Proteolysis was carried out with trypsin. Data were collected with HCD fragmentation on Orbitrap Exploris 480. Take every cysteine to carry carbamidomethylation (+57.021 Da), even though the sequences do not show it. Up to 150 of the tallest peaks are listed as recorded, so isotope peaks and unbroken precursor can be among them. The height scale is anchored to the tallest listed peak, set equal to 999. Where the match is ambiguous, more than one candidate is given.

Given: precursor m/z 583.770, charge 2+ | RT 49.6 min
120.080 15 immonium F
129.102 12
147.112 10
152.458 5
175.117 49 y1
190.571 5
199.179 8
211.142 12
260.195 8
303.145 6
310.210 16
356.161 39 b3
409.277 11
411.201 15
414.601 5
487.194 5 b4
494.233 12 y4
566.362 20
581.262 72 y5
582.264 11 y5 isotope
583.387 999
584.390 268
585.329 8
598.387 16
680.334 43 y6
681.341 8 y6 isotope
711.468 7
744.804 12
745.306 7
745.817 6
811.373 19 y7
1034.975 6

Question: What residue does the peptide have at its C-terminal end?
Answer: Arginine [R].

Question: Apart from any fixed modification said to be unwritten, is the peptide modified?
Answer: The answer is yes: cyclisation to pyroglutamate on the N-terminus.

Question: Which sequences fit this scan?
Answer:
1. [-17.0265]-QMLMVSGFDR (prob. 99%)

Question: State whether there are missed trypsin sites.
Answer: None.